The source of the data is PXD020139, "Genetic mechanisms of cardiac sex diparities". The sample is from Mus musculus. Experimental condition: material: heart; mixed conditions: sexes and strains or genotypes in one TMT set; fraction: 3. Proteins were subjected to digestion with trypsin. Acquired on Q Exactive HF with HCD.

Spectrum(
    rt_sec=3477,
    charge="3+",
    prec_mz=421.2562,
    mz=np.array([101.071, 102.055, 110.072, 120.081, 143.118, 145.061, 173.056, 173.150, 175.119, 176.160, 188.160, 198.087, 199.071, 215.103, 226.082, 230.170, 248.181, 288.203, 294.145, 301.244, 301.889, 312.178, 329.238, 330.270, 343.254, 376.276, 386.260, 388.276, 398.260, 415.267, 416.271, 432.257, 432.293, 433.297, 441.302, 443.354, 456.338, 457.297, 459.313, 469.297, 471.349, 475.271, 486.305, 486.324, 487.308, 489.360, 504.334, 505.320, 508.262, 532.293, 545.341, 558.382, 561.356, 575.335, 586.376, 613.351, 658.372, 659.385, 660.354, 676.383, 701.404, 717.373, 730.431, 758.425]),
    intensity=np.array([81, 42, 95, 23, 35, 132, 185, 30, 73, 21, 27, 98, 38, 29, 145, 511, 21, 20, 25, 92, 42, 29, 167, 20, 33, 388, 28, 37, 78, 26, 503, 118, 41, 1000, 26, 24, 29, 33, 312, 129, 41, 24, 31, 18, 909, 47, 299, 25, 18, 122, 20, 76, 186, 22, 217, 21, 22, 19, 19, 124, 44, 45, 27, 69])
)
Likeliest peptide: (+229.16)-VSAVN(+0.98)GAGK(+229.16) [very high]
Modifications: a TMT 6/10/11-plex tag on the N-terminus, deamidation on N5 and a TMT 6/10/11-plex tag on K9
Theoretical neutral mass: 1260.7443 Da
Share of listed intensity explained: 76%
Taxon: Mus musculus
Residues whose order the peaks leave open: none
Interpreted peaks: 145.061 (internal-N(+0.98)G-CO); 173.056 (internal-N(+0.98)G); 215.103 (internal-VN(+0.98)); 230.170 (cleaved tag); 301.244 (a1); 329.238 (b1); 376.276 (y1); 388.276 (a2); 398.260 (b2-H2O); 416.271 (b2); 433.297 (y2); 459.313 (a3); 469.297 (b3-H2O); 486.324 (y3-H2O); 487.308 (b3); 504.334 (y3); 558.382 (a4); 561.356 (y4); 586.376 (b4); 676.383 (y5); 701.404 (b5); 730.431 (a6); 758.425 (b6)